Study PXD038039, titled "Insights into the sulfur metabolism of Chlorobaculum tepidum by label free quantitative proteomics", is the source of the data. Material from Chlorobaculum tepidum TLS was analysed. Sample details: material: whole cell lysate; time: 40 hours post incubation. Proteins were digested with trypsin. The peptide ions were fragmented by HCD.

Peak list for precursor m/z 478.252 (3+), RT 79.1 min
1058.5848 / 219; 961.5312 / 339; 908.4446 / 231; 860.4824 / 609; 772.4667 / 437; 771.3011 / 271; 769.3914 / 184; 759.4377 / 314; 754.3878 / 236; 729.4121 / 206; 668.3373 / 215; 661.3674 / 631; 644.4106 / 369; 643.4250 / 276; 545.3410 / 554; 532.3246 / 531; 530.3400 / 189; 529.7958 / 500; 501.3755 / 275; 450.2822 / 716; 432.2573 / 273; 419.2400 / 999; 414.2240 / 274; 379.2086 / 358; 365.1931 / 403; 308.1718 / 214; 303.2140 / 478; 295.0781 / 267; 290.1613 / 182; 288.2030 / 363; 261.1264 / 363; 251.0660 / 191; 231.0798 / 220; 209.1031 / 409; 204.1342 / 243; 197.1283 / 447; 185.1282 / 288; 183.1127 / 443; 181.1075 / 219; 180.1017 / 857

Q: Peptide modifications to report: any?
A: Yes, the following: oxidation on M2.

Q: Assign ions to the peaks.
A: y7 = 860.4824 | y4 = 545.3410 | y9++ = 529.7958 | y2 = 303.2140 | b2-CH4SO = 197.1283 | y5 = 644.4106 | b2 = 261.1264 | y8 = 961.5312 | y6 = 759.4377 | y3 = 432.2573 | y9 = 1058.5848

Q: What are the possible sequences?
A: LM[Oxidation]NPTTDVLEKR, firm

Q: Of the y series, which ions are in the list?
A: y2, y3, y4, y5, y6, y7, y8 and y9.